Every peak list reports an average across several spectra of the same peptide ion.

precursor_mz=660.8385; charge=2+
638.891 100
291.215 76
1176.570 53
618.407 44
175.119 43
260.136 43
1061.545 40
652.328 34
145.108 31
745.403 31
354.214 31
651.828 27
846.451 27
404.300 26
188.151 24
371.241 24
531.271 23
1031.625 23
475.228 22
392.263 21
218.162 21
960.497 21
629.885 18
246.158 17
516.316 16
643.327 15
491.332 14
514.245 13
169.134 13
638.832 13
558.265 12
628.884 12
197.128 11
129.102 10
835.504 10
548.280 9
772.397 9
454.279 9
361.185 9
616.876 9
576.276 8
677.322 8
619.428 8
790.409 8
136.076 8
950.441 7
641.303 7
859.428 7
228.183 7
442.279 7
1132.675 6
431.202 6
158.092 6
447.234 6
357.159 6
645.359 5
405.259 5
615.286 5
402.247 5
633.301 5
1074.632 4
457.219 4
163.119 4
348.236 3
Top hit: [iTRAQ4plex]-DTNTTLC[Carbamidomethyl]PVR (99%)
Formula: C51[13C]3H93N16[15N]O19S | Calculated monoisotopic mass: 1319.6625 Da | Explained intensity: 44% | Stretches of unproven order: P8-V9
Annotated peaks: 175.119 is y1, 371.241 is y3, 531.271 is y4, 745.403 is y6, 846.451 is y7, 960.497 is y8, 1061.545 is y9, 260.136 is b1, 361.185 is b2, 475.228 is b3, 576.276 is b4, 677.322 is b5, 790.409 is b6, 950.441 is b7, 158.092 is y1-NH3, 354.214 is y3-NH3, 514.245 is y4-NH3, 457.219 is b3-H2O, 558.265 is b4-H2O, 772.397 is b6-H2O, 447.234 is a3, 548.280 is a4, 651.828 is precursor-H2O^2+, 652.328 is precursor-NH3^2+, 357.159 is internal C[Carbamidomethyl]PV, 145.108 is cleaved tag

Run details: Biological source: Plasmodium falciparum. The fragmentation method was HCD.